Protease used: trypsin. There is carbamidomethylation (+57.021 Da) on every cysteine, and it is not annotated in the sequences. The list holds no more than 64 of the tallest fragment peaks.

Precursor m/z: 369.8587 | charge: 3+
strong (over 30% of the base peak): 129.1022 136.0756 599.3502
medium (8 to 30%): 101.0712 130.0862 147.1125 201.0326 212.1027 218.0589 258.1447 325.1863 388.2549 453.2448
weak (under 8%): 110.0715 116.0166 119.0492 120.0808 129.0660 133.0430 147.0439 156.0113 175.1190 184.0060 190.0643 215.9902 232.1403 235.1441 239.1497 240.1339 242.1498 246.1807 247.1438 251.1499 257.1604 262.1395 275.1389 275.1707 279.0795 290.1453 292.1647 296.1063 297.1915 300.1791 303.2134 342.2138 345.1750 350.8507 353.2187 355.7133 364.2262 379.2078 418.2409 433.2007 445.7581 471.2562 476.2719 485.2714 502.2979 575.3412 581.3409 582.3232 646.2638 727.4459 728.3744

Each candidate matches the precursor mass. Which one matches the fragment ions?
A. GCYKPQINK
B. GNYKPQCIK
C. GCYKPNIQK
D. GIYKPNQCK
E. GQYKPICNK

C (GCYKPNIQK). Series b and y, matched ions: 8 for A, 1 for B, 10 for C, 1 for D and 1 for E.

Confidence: 99%
Peak annotations: 101.0712: imm(Q), 129.1022: y1-H2O, 130.0862: y1-NH3, 133.0430: imm(C(cam)), 136.0756: imm(Y), 147.1125: y1, 190.0643: a2, 218.0589: b2, 257.1604: y2-H2O, 258.1447: y2-NH3, 275.1707: y2, 300.1791: y5^2, 325.1863: int. PNI, 350.8507: y8^3, 355.7133: y6-NH3^2, 364.2262: y6^2, 388.2549: y3, 445.7581: y7^2, 453.2448: int. PNIQ, 485.2714: y4-NH3, 502.2979: y4, 582.3232: y5-NH3, 599.3502: y5, 727.4459: y6